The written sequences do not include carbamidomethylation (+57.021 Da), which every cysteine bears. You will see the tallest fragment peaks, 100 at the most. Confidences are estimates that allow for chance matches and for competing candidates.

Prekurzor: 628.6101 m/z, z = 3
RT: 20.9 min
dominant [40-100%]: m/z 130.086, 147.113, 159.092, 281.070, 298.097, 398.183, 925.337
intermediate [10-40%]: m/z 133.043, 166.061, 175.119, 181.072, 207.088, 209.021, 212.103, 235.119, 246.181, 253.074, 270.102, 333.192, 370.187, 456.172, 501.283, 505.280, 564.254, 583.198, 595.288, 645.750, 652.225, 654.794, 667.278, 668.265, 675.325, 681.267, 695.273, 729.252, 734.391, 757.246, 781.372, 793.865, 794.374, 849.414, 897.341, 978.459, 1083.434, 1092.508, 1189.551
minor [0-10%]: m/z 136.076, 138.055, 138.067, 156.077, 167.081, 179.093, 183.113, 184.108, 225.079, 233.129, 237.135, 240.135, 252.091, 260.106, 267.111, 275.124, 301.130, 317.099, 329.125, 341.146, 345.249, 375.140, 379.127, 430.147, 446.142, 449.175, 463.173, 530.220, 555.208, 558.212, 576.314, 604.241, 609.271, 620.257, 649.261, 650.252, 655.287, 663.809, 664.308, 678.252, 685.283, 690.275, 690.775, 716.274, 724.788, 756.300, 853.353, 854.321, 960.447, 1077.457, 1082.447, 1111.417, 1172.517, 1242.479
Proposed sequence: CHPYHPNEDGTACVVK
Conf.: 0.99
Chemical formula: C79H118N24O26S2 | Explained intensity: 44% | Bonds covered: 13 of 15 | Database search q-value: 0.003 | Peptide ends: one end was not made by the enzyme | Stretches of unproven order: C1-H2, P3-Y4
Peaks accounted for: 130.09 is y1-NH3 | 133.04 is a1 | 136.08 is imm(Y) | 147.11 is y1 | 246.18 is y2 | 270.10 is a2 | 298.10 is b2 | 341.15 is int(PNE) | 345.25 is y3 | 398.18 is int(HPY) | 456.17 is int(PNED) | 505.28 is y4 | 530.22 is a4 | 558.21 is b4 | 576.31 is y5 | 595.29 is y11(2+) | 604.24 is b10(2+) | 645.75 is b11-H2O(2+) | 655.29 is y12-NH3(2+) | 663.81 is y12(2+) | 664.31 is y12(2+) 13C | 667.28 is a5 | 681.27 is b12-H2O(2+) | 690.28 is b12(2+) | 690.78 is b12(2+) 13C | 695.27 is b5 | 734.39 is y7 | 793.87 is y14(2+) | 849.41 is y8 | 960.45 is y9-H2O | 978.46 is y9 | 1092.51 is y10 | 1172.52 is y11-NH3 | 1189.55 is y11

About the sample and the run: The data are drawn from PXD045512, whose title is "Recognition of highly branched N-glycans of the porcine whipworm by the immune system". Taxon: Trichuris suis. The study characterises N-glycans of the porcine whipworm Trichuris suis and tests their recognition by lectins, C-reactive protein and infected pig sera using a natural glycan microarray. The deposited LC-MS/MS run is a proteomic identification of a selected SDS-PAGE gel band from worm material. Enzymatic digestion was performed using trypsin. Instrument of acquisition: Q Exactive.